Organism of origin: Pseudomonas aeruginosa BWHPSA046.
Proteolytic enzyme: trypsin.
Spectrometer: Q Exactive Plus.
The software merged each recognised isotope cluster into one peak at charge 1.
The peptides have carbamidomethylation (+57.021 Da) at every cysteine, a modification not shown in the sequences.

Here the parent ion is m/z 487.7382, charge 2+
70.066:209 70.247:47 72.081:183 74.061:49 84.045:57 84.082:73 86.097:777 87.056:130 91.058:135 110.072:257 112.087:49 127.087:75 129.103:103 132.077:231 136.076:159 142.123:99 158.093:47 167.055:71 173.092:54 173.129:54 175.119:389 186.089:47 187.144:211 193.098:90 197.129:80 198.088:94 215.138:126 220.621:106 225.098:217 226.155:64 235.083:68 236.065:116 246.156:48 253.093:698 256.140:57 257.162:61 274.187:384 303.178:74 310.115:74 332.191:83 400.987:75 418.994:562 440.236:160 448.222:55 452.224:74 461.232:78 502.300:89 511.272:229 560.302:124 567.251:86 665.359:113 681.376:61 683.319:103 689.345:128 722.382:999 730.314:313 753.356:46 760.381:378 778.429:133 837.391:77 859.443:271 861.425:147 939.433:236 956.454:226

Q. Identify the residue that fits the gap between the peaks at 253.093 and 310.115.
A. Subtraction gives 57.022, which matches the residue mass of glycine (G) (57.021).

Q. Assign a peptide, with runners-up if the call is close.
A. DHGYVEVR
Estimated confidence: 99%
Alternatives: none found

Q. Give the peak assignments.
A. 175.12 y1; 274.19 y2; 502.30 y4; 665.36 y5; 722.38 y6; 859.44 y7; 253.09 b2; 310.12 b3; 158.09 y1-NH3; 257.16 y2-NH3; 235.08 b2-H2O; 225.10 a2; 72.08 imm. V; 84.05 imm. E-H2O; 110.07 imm. H; 112.09 imm. R-NH3; 136.08 imm. Y

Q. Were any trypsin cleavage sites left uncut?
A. Missed cleavages: none.

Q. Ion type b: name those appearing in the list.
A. b2 and b3.

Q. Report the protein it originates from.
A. Threonine--tRNA ligase (thrS, Q9I099), residues 286 to 293.

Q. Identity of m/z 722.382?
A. The ion y6 accounts for m/z 722.382: the last 6 residues (GYVEVR), charge 1+.